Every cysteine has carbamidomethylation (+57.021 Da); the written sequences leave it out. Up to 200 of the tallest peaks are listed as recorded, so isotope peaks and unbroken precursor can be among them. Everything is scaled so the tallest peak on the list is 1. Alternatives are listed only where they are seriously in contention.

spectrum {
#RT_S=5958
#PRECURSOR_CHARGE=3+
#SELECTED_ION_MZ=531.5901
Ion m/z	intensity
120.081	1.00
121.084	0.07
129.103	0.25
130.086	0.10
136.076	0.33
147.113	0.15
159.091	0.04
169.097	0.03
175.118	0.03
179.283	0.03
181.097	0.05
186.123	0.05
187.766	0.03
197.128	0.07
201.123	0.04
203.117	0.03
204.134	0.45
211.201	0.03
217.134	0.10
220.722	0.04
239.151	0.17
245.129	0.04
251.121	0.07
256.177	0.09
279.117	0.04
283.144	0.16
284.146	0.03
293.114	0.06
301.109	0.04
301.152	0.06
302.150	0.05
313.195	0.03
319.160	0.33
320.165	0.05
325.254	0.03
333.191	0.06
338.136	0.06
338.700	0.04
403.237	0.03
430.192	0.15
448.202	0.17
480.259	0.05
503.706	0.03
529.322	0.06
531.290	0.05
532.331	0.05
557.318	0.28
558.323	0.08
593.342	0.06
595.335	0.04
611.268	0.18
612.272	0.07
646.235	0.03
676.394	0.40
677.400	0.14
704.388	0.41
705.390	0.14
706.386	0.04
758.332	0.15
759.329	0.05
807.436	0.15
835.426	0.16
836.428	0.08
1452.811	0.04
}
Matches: {"VRPFGFMFYEN[+0.9840]GK": "99%"}
Modified residues: deamidation on N11
Molecular formula: C76H105N17O19S
Matched intensity: 82%
Neutral mass: 1591.748 Da
Annotated peaks: b2-NH3++ 120.081, y2 204.134, b6 704.388, a6 676.394, Imm-Y 136.076, y3 319.160, b5 557.318, y1-H2O 129.103, y5 611.268, y4 448.202, b2-NH3 239.151, b7 835.426, y4-H2O 430.192, y6 758.332, y1 147.113, a7 807.436, b6 13C 705.390, a6 13C 677.400, int. PF-CO 217.134, y1-NH3 130.086, b2 256.177, b5 13C 558.323, b7 13C 836.428, int. FM-CO 251.121, y5 13C 612.272, y3-H2O 301.152, int. YE 293.114, a5 529.322, y3 13C 320.165, y2-H2O 186.123, int. PFG 302.150, y6 13C 759.329, int. PF 245.129, int. FM 279.117

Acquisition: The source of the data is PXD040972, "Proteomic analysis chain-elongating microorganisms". The sample: organism: Clostridium kluyveri-dominated enrichment culture; material: cell pellet; medium: mineral medium. Proteolysis: trypsin. Measured on Q Exactive (HCD).